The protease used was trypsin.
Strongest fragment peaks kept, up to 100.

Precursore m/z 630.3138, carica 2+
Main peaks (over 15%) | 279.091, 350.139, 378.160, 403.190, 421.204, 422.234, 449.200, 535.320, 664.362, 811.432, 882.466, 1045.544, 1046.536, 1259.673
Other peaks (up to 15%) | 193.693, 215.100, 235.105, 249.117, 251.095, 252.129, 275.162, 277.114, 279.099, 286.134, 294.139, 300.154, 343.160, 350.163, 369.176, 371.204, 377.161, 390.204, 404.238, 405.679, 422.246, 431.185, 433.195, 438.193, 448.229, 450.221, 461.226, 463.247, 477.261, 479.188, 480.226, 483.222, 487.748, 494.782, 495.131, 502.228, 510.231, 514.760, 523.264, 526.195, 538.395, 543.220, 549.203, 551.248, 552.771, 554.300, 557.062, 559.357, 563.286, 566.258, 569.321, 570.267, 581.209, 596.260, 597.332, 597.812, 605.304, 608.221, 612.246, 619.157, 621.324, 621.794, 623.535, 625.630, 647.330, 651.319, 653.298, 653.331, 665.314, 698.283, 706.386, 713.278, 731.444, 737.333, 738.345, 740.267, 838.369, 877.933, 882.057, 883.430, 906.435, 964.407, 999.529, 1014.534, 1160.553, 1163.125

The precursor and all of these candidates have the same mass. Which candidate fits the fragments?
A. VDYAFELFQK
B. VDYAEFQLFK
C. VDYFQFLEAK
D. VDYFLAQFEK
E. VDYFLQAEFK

Answer: A
Per candidate, the matched b and y ions number 12 for A, 9 for B, 7 for C, 6 for D and 6 for E.

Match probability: 99%
Explained peaks: 422.234 -> y3; 535.320 -> y4; 664.362 -> y5; 811.432 -> y6; 882.466 -> y7; 1045.544 -> y8; 523.264 -> y8^2; 1160.553 -> y9; 215.100 -> b2; 378.160 -> b3; 449.200 -> b4; 596.260 -> b5; 647.330 -> y5-17; 514.760 -> y8-17^2; 431.185 -> b4-18; 350.163 -> a3; 421.204 -> a4; 621.324 -> precursor-18^2; 621.794 -> precursor-17^2; 235.105 -> internal-YA; 277.114 -> internal-FE